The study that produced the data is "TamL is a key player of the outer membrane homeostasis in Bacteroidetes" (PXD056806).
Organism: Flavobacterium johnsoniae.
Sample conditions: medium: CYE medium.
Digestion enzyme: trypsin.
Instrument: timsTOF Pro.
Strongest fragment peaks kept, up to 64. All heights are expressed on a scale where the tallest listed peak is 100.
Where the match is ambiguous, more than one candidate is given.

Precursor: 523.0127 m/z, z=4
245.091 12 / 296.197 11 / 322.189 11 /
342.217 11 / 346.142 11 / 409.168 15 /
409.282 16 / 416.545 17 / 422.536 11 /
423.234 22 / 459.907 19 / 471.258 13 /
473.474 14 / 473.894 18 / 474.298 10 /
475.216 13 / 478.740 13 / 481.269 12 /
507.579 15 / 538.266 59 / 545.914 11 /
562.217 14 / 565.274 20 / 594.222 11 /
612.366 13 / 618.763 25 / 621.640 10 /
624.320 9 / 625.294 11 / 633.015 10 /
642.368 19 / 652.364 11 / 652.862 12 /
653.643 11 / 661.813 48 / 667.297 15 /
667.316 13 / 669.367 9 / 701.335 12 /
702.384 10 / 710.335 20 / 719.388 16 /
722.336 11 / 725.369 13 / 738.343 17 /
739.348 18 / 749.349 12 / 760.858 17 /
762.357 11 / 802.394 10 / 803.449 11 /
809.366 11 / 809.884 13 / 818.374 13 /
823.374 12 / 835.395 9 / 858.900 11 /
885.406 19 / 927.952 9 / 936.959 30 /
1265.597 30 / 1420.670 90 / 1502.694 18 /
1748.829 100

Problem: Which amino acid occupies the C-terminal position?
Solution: R (arginine).

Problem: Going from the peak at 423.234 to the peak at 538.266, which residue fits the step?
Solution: The interval measures 115.032 and matches aspartate (D), residue mass 115.027.

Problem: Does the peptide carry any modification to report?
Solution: No modifications to list.

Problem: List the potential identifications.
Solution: INILDTPGHKDFAEDTFR (0.99)

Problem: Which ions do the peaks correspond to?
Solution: 322.189 -> y2, 423.234 -> y3, 538.266 -> y4, 667.297 -> y5, 738.343 -> y6, 885.406 -> y7, 1265.597 -> y10, 422.536 -> y10^3, 661.813 -> y11^2, 710.335 -> y12^2, 473.894 -> y12^3, 760.858 -> y13^2, 507.579 -> y13^3, 818.374 -> y14^2, 545.914 -> y14^3, 1748.829 -> y15, 701.335 -> y12-H2O^2, 1502.694 -> y13-H2O, 809.366 -> y14-H2O^2, 652.364 -> b6-H2O

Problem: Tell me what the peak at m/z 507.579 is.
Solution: That's y13^3 at m/z 507.579, in other words the last 13 residues (TPGHKDFAEDTFR), charge 3+.

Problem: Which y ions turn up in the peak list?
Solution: y2, y3, y4, y5, y6, y7, y10, y11, y12, y13, y14 and y15.